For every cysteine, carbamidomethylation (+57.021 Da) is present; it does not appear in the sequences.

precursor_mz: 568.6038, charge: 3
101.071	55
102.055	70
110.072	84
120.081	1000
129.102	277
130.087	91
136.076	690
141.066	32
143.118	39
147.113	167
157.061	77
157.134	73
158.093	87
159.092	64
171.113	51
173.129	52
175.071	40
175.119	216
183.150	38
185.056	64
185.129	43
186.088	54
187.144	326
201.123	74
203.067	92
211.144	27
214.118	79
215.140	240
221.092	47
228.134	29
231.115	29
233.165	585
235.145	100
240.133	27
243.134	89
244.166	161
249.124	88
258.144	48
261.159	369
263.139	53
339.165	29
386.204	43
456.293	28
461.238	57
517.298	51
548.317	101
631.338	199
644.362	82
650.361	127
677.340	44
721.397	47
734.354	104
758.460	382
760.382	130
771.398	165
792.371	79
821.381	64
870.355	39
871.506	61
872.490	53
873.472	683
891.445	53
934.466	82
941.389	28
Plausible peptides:
1. TLYGVSDFSGCIEQK, 0.90
Modified residues: only the fixed ones; Share of listed intensity explained: 39%; Source protein: Lysophospholipase, putative (Tb08.11J15.160, D6XM23); Organism: Trypanosoma brucei; Neutral mass: 1702.790 Da; Order not fixed by the main ion series: T1-L2, Y3-F8, I12-Q14
Interpreted peaks:
101.071	55 <Imm-Q>
102.055	70 <Imm-E>
110.072	84 <none>
120.081	1000 <Imm-F>
129.102	277 <y1-H2O>
130.087	91 <y1-NH3>
136.076	690 <Imm-Y>
141.066	32 <none>
143.118	39 <none>
147.113	167 <y1>
157.061	77 <none>
157.134	73 <none>
158.093	87 <none>
159.092	64 <none>
171.113	51 <none>
173.129	52 <none>
175.071	40 <none>
175.119	216 <none>
183.150	38 <none>
185.056	64 <none>
185.129	43 <none>
186.088	54 <none>
187.144	326 <a2>
201.123	74 <none>
203.067	92 <none>
211.144	27 <none>
214.118	79 <none>
215.140	240 <b2>
221.092	47 <none>
228.134	29 <none>
231.115	29 <none>
233.165	585 <none>
235.145	100 <none>
240.133	27 <none>
243.134	89 <none>
244.166	161 <none>
249.124	88 <none>
258.144	48 <y2-NH3>
261.159	369 <none>
263.139	53 <none>
339.165	29 <y5++>
386.204	43 <y3-H2O>
456.293	28 <none>
461.238	57 <none>
517.298	51 <y4>
548.317	101 <none>
631.338	199 <none>
644.362	82 <none>
650.361	127 <none>
677.340	44 <y5>
721.397	47 <none>
734.354	104 <y6>
758.460	382 <none>
760.382	130 <none>
771.398	165 <none>
792.371	79 <none>
821.381	64 <y7>
870.355	39 <none>
871.506	61 <none>
872.490	53 <none>
873.472	683 <none>
891.445	53 <none>
934.466	82 <none>
941.389	28 <none>

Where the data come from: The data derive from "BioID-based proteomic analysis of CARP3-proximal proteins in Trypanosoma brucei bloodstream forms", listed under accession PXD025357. Origin (species): Trypanosoma brucei. Recorded for this sample: material: cells; time: bloodstream form. For digestion, trypsin was used. Instrument used: Q Exactive. Fragments with a clear isotope pattern were recalculated as singly charged ions.